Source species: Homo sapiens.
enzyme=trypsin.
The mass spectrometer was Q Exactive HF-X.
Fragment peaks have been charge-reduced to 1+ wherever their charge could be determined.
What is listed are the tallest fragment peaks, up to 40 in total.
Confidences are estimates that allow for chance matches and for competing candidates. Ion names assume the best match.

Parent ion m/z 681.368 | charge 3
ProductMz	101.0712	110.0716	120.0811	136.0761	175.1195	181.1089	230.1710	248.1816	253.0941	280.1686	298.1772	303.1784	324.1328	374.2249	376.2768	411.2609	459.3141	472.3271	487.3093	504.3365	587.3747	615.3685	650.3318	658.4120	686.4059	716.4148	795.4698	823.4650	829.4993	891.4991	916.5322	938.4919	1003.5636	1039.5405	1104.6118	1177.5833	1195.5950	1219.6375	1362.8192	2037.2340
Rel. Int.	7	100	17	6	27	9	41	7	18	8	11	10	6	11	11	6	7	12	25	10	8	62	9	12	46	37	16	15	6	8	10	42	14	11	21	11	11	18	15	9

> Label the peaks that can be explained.
  110.0716 immonium H
  615.3685 b_4
  686.4059 b_5
  938.4919 b_7
  230.1710 intact tag
  716.4148 y_6
  175.1195 y_1
  487.3093 b_3
  1104.6118 y_10
  253.0941 int(HD)
  1219.6375 y_11
  795.4698 a_6
  823.4650 b_6
  1003.5636 y_9
  658.4120 a_5
  298.1772 int(SLP)
  374.2249 b_2
  1195.5950 b_10-H2O
  1039.5405 b_8
  916.5322 y_8
  587.3747 a_4
  280.1686 int(SLP-H2O)
  101.0712 immonium Q
  459.3141 a_3
  829.4993 y_7
  411.2609 int(LPTV)
  324.1328 int(AHD)

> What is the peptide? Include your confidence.
[+229.1629]-GSLQAHDTSSLPTVIMR
How sure: 99%

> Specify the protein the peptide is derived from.
A-kinase anchor protein 13 (AKAP13, Q12802), residues 1848 to 1864.

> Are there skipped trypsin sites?
None present.

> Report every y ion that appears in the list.
y1, y6, y7, y8, y9, y10 and y11.

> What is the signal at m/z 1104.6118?
m/z 1104.6118 is identified as y_10, representing the last 10 residues (TSSLPTVIMR), charge 1+.